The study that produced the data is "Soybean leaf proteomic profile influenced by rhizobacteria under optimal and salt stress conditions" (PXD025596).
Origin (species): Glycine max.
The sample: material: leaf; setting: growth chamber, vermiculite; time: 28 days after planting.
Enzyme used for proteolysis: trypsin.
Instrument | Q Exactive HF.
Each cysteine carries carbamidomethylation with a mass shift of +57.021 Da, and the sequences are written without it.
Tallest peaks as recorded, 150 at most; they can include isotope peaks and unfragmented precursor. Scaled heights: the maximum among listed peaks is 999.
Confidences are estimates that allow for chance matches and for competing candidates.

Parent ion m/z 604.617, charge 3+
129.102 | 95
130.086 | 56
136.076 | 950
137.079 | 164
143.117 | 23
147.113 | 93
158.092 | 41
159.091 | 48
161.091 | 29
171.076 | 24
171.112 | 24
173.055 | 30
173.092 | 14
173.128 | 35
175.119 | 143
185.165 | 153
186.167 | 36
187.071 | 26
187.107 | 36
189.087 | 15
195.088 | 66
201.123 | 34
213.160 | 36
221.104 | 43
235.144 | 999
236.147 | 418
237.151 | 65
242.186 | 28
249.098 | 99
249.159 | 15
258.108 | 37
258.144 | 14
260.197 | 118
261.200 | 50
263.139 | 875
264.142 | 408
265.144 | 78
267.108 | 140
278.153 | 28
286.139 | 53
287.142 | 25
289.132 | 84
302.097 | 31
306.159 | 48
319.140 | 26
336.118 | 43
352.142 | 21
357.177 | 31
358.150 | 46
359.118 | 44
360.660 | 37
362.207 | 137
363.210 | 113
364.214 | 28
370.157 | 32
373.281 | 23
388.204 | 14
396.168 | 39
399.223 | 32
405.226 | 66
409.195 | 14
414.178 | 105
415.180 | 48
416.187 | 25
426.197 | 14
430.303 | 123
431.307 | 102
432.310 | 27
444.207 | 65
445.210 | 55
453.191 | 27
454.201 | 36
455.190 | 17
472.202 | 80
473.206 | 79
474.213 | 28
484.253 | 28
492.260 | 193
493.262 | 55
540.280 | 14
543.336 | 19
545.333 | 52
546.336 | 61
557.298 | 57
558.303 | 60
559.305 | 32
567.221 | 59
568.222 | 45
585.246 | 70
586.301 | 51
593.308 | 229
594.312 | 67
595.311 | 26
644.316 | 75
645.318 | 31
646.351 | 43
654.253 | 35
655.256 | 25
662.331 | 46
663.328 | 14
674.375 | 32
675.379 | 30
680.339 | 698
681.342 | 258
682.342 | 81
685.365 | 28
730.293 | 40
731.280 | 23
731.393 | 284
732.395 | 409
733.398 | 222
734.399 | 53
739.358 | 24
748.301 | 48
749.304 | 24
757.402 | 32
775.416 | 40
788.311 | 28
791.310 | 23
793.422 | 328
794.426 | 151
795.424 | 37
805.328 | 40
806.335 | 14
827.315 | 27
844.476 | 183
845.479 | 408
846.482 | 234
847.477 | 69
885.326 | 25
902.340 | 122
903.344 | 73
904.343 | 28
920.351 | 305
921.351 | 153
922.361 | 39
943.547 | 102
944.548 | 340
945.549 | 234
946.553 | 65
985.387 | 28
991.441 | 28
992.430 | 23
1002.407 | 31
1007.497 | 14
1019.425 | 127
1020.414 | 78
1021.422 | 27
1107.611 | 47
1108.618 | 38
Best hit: EHFGNYGDVLSTSVMR [near certain]
Modified residues: none
Calculated mass: 1810.8308 Da
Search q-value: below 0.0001
Residues the ladder does not order: E1-H2, G4-N5
Identified fragments: 136.076 Imm-Y, 680.339 y6, 793.422 y7, 920.351 b8, 681.342 y6 isotope, 593.308 y5, 492.260 y4, 137.079 Imm-Y isotope, 921.351 b8 isotope, 794.426 y7 isotope, 175.119 y1, 267.108 b2, 1019.425 b9, 902.340 b8-H2O, 414.178 b3, 249.098 b2-H2O, 289.132 y2-NH3, 682.342 y6 2nd isotope, 903.344 b8-H2O isotope, 585.246 b5, 594.312 y5 isotope, 405.226 y3, 493.262 y4 isotope, 415.180 b3 isotope, 306.159 y2, 748.301 b6, 662.331 y6-H2O, 336.118 int YGD, 158.092 y1-NH3, 775.416 y7-H2O, 730.293 b6-H2O, 805.328 b7, 396.168 b3-H2O, 922.361 b8 2nd isotope, 795.424 y7 2nd isotope, 904.343 b8-H2O 2nd isotope, 453.191 b4-H2O, 595.311 y5 2nd isotope, 319.140 int FGN, 416.187 b3 2nd isotope, 749.304 b6 isotope, 731.280 b6-NH3, 388.204 y3-NH3, 663.328 y6-H2O isotope, 806.335 b7 isotope
Likely also present: VYVIGEDGILK/2 at m/z 603.34, with 147.113 y1, 260.197 y2, 263.139 b2, 362.207 b3, 373.281 y3, 430.303 y4, 545.333 y5, 674.375 y6, 731.393 y7, 844.476 y8, 943.547 y9